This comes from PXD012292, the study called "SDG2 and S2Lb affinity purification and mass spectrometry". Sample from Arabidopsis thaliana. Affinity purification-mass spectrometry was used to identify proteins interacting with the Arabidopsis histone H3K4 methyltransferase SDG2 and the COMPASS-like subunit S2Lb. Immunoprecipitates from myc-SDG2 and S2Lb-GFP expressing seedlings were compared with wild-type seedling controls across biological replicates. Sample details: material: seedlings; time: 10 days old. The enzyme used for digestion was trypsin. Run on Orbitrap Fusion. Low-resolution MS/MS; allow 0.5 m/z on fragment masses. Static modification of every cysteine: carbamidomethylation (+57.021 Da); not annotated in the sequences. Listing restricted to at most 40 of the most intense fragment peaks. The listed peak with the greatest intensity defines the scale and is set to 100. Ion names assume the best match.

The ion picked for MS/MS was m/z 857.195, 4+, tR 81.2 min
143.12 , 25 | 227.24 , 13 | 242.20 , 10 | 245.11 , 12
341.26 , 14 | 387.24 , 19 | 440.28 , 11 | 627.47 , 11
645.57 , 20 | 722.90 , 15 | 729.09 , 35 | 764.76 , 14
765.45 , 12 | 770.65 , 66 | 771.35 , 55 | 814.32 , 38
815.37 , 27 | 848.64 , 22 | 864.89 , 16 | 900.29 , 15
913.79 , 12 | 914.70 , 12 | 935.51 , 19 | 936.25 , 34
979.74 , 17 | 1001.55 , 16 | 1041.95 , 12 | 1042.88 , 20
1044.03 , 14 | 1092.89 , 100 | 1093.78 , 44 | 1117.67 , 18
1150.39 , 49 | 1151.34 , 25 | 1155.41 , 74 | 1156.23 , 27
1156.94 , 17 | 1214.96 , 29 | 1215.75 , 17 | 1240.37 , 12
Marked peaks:
645.57  y5
900.29  y15++
935.51  y16++ +A
1155.41  y20++
1240.37  y22++ +GI
242.20  b3 +VAA
1117.67  b11
1214.96  b12 +P
627.47  y5-H2O
143.12  a2
765.45  y12++ or y6-NH3
814.32  y13++ or b16++
864.89  y14++ or y23+++
Potential peptides:
1. VAAALNM(ox)M(ox)LGIPENVAATPHNPWNVHPLIFR, very likely
Modifications: oxidation on M7 and oxidation on M8 | Elemental formula: C155H241N43O41S2 | Monoisotopic mass: 3424.7537 Da | Explained intensity: 29% | Bond coverage: 7 of 30 | Neutral mass: 3424.751 Da | Residues whose order the peaks leave open: V1-A3, A4-L9, G10-I11, E13-V15, A17-H26, P27-R31